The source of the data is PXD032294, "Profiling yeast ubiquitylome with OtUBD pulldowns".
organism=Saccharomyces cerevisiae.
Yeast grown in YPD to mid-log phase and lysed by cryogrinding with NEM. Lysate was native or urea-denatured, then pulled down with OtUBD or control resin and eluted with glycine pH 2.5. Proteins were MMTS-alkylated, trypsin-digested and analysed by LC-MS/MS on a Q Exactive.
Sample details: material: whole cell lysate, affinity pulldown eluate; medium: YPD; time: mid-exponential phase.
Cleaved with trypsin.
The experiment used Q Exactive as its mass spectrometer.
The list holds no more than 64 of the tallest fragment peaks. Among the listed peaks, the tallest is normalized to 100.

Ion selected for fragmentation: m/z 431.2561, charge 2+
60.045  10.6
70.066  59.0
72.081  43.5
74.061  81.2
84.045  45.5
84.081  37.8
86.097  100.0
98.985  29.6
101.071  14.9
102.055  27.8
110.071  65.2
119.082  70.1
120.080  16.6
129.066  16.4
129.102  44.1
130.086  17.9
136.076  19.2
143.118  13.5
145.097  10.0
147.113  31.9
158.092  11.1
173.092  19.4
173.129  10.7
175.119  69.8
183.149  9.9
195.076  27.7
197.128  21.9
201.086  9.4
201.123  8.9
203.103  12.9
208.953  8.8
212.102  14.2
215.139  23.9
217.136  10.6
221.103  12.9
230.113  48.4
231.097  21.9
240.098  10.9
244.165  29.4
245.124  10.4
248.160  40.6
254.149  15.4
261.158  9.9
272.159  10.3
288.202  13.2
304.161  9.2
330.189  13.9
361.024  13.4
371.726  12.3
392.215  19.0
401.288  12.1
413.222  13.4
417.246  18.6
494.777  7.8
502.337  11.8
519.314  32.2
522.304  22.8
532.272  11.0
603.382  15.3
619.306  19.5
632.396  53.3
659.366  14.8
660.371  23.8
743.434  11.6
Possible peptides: {"TQLSAITK": "near certain"}
Modified residues: none
Molecular formula: C37H68N10O13
Calculated monoisotopic mass: 860.4967 Da
Explained intensity: 40%
Cleavages seen: 4 of 7
Source protein: Uncharacterized protein YGR130C (YGR130C, P53278)
Stretches of unproven order: T1-Q2, S4-I6
Assignments: {"imm(S)": 60.045, "a1": 74.061, "imm(Q-NH3)": 84.045, "imm(K-NH3)": 84.081, "imm(L/I)": 86.097, "imm(Q)": 101.071, "y1-H2O": 129.102, "y1-NH3": 130.086, "y1": 147.113, "b2-H2O": 212.102, "b2": 230.113, "y2": 248.160, "internal LSA-H2O": 254.149, "internal LSA": 272.159, "y7-H2O++": 371.726, "y5": 519.314, "y6": 632.396, "y7-NH3": 743.434}